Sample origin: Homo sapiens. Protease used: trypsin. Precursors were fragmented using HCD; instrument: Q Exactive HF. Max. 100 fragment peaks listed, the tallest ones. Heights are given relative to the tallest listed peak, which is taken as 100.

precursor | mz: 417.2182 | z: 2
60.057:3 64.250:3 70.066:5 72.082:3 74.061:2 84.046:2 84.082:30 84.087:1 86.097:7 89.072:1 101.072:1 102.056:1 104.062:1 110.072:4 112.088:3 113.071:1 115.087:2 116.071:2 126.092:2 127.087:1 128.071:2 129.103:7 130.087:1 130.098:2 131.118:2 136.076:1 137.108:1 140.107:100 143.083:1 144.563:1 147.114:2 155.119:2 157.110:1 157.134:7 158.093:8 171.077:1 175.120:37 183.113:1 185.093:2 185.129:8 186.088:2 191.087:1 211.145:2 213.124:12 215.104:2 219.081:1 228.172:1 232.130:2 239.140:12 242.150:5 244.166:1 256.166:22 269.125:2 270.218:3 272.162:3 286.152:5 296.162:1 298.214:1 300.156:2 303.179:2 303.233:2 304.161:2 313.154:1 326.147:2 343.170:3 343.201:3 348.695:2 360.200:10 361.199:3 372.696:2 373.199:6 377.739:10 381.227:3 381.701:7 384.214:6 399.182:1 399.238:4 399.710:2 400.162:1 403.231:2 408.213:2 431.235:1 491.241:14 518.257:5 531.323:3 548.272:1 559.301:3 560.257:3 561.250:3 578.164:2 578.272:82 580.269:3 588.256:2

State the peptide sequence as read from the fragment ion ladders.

The precursor at m/z 417.2182, charge 2+, has a neutral mass of 832.422 Da.

y ladder, starting at 19.018 for water plus a proton, read from the C-terminus:
y1 175.120: +156.102 = R
y2 303.179: +128.059 = Q
y3 360.200: +57.021 = G
y4 491.241: +131.041 = M
y5 578.272: +87.031 = S
How far from the last y ion to MH+? 255.16 = tentatively R + V, order unknown

b ladder (N-terminus first), start = proton (1.007):
b2 256.166: +255.159 = tentatively R + V, order unknown
b3 343.201: +87.035 = S

Partial sequence: <gap 255.159>SMGQR.

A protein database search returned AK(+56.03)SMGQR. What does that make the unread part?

- AK(+56.03): calculated 255.158, observed 255.159
Peptide mass: 832.423 Da (calculated).

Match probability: 90%
Identified fragments:
Q-NH3 immonium 84.046
Q immonium 101.072
R-NH3 immonium 112.088
y1-H2O 157.110
y1-NH3 158.093
y1 175.120
a2 228.172
b2-NH3 239.140
b2 256.166
y2-NH3 286.152
y2 303.179
y3-NH3 343.170
b3 343.201
y3 360.200
y6-H2O(2+) 372.696
y6(2+) 381.701
precursor-H2O(2+) 408.213
y4 491.241
y5-H2O 560.257
y5-NH3 561.250
y5 578.272